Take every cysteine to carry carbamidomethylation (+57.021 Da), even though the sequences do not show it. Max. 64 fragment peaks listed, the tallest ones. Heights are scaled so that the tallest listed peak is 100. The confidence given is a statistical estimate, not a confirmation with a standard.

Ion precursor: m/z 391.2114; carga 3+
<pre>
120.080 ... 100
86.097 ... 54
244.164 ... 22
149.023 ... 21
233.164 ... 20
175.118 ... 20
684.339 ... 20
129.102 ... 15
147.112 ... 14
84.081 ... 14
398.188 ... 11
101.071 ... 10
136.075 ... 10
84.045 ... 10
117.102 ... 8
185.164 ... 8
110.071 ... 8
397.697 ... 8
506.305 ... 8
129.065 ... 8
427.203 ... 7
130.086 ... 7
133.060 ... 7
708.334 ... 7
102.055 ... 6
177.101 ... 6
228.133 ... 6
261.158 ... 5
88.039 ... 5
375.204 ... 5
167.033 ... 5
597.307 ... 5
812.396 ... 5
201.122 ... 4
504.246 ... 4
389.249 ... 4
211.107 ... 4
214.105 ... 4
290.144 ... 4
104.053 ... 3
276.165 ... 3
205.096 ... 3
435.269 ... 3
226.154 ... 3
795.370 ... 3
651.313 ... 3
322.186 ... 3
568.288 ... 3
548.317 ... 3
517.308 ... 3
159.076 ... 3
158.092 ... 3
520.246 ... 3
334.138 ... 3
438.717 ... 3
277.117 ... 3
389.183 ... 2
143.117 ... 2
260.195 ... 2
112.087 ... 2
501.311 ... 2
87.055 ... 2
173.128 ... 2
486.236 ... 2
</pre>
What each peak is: 84.045 is imm. Q-NH3, 86.097 is imm. L/I, 88.039 is imm. D, 101.071 is imm. Q, 110.071 is imm. H, 112.087 is imm. R-NH3, 120.080 is imm. F, 158.092 is y1-NH3, 175.118 is y1, 214.105 is y3++, 228.133 is VQ internal, 233.164 is a2, 261.158 is b2, 290.144 is y2, 397.697 is y7-H2O++, 398.188 is y7-NH3++, 427.203 is y3, 597.307 is y5, 684.339 is y6, 795.370 is y7-NH3, 812.396 is y7
Possible peptides:
  FLVQSGIHDR - 99%
Modifications: none; Elemental formula: C52H82N16O15; Matched intensity: 55%; Cleavages seen: 7 of 9; Protein match: Succinate-semialdehyde dehydrogenase (ALDH5A1, A0A671WHH4); Observed mass: 1170.612 Da; Order not shown by the fragments: F1-L2, G6-I7

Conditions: Sampled organism(s): Sparus aurata. Sample details: material: skin mucus; treatment: repeated net-handling. The protease used was trypsin. The measurements were made on Q Exactive.